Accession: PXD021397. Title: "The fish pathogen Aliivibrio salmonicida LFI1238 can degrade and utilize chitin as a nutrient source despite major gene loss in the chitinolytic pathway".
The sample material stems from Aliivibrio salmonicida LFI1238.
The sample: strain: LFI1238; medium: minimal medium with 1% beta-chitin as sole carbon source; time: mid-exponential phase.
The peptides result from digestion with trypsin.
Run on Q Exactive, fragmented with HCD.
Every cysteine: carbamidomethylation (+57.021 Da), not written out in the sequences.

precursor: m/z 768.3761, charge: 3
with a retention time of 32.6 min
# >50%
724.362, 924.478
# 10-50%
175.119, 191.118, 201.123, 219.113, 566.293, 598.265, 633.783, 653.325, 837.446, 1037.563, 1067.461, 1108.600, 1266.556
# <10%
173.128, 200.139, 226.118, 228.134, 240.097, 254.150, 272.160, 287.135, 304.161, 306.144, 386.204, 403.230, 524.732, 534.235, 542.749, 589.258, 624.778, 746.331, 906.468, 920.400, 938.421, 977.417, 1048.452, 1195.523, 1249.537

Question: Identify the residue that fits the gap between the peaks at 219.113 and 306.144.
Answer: Gap of 87.031 observed, consistent with residue mass 87.032 for serine (S).

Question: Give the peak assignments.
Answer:
- y1, 175.119
- y2, 304.161
- y3, 403.230
- y4, 566.293
- y5, 653.325
- y6, 724.362
- y7, 837.446
- y8, 924.478
- y9, 1037.563
- y10, 1108.600
- b2, 219.113
- b3, 306.144
- b9, 938.421
- b10, 1067.461
- b10^2+, 534.235
- b11, 1195.523
- b11^2+, 598.265
- b12, 1266.556
- b12^2+, 633.783
- y2-NH3, 287.135
- y3-NH3, 386.204
- y8-H2O, 906.468
- b11-H2O^2+, 589.258
- b12-NH3, 1249.537
- b12-H2O^2+, 624.778
- a2, 191.118
- int(IS-CO), 173.128
- int(IS), 201.123
- int(AIS-H2O), 254.150
- int(AIS), 272.160

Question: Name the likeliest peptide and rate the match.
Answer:
1. FASTNKDSSEQAISLASYVER 99%

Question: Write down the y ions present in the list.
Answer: y1, y2, y3, y4, y5, y6, y7, y8, y9 and y10.